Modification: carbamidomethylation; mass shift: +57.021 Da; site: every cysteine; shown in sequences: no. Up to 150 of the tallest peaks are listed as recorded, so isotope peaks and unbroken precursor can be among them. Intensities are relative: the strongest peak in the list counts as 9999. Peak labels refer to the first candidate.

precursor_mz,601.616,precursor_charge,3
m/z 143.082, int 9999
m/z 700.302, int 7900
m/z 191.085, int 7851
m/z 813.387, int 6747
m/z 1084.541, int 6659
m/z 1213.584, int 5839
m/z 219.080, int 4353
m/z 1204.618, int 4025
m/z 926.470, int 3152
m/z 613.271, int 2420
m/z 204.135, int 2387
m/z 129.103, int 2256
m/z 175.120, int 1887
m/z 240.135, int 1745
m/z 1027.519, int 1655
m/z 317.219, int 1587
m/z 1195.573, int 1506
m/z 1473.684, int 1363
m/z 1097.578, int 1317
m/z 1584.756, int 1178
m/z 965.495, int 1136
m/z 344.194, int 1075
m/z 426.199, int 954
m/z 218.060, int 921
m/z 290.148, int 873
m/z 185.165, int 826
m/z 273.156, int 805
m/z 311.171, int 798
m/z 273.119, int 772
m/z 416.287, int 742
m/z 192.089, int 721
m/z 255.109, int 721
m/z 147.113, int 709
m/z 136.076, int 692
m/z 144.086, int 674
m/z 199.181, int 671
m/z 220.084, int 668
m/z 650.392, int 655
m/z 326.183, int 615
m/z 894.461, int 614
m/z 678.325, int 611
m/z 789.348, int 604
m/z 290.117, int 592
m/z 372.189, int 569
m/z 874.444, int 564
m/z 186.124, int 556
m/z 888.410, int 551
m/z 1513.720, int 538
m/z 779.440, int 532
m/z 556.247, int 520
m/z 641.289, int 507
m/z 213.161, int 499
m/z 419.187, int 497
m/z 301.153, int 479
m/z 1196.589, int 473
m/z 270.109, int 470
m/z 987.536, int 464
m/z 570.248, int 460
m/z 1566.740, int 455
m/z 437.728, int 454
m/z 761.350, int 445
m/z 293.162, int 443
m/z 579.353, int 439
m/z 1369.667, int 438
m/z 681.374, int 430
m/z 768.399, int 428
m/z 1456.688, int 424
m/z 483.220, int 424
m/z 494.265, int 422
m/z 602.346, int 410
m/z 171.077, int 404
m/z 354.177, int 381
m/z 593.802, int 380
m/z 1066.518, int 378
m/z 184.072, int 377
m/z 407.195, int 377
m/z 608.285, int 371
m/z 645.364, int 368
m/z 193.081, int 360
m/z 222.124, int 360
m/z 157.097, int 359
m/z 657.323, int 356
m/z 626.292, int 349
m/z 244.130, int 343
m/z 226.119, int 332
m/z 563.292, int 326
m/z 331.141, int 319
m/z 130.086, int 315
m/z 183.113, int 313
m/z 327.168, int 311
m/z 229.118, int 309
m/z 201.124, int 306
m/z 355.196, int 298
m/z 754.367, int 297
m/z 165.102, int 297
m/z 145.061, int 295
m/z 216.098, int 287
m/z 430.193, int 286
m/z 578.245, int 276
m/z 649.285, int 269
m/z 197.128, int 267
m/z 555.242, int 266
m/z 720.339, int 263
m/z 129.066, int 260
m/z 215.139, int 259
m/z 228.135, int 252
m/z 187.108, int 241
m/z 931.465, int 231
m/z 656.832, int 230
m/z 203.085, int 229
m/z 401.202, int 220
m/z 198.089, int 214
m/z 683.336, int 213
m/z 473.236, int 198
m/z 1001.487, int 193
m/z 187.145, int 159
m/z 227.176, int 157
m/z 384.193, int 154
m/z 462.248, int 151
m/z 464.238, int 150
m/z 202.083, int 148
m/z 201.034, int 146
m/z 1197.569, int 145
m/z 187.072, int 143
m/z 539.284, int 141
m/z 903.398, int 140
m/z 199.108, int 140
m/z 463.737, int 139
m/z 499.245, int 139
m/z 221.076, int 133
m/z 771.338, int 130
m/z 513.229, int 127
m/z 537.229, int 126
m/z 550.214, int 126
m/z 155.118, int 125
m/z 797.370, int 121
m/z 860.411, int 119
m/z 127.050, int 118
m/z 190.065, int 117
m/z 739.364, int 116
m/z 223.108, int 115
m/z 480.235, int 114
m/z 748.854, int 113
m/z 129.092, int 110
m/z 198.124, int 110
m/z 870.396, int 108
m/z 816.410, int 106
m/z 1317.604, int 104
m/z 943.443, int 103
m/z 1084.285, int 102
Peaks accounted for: 700.302 (y6), 191.085 (a2), 813.387 (y7), 1084.541 (y10), 1213.584 (y11), 219.080 (b2), 926.470 (y8), 613.271 (y5), 129.103 (internal GV-CO), 175.120 (y1), 1027.519 (y9), 1195.573 (y11-H2O), 1584.756 (y16), 290.148 (y2), 273.119 (y2-NH3), 192.089 (a2 M+1), 199.181 (internal II-CO), 220.084 (b2 M+1), 290.117 (b3), 556.247 (y4), 419.187 (y3), 301.153 (internal GSGV), 1369.667 (y13), 184.072 (internal GSG-H2O), 407.195 (y7(2+)), 157.097 (internal GV), 244.130 (internal SGV), 226.119 (internal SGV-H2O), 183.113 (internal IS-H2O), 229.118 (internal VE), 201.124 (internal IS), 145.061 (internal GS), 216.098 (internal AGS), 197.128 (internal TI-H2O), 720.339 (y14-NH3(2+)), 129.066 (internal AG), 215.139 (internal TI), 656.832 (y12(2+)), 203.085 (internal MA), 401.202 (internal EGTI), 198.089 (internal AGS-H2O), 187.145 (internal TI-CO), 227.176 (internal II), 464.238 (y8(2+) M+1), 202.083 (internal GSG), 187.072 (internal EG), 463.737 (y8(2+)), 127.050 (internal GS-H2O), 748.854 (y15-NH3(2+))
Potential peptides:
1. SMAGSGVEGTIISGHEDR (almost certain)
Modifications: none
Molecular formula: C72H119N23O29S
Matched intensity: 53%
Backbone bonds with an ion: 15 of 17
Neutral mass: 1801.826 Da

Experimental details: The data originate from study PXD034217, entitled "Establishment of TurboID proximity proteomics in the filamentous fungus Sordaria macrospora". Sample: Sordaria macrospora. Sample conditions: material: mycelium; medium: Sordaria Westergaard's medium with 50 nM biotin and 40 mg/L arginine; time: 4 days growth; treatment: biotin boost 10 µM, 30 min; extract: biotin affinity purification (Strep-Tactin). For digestion, trypsin was used. Run on Q Exactive HF. The peak lists were processed by MaxQuant, which moves fragments of known charge to their 1+ m/z.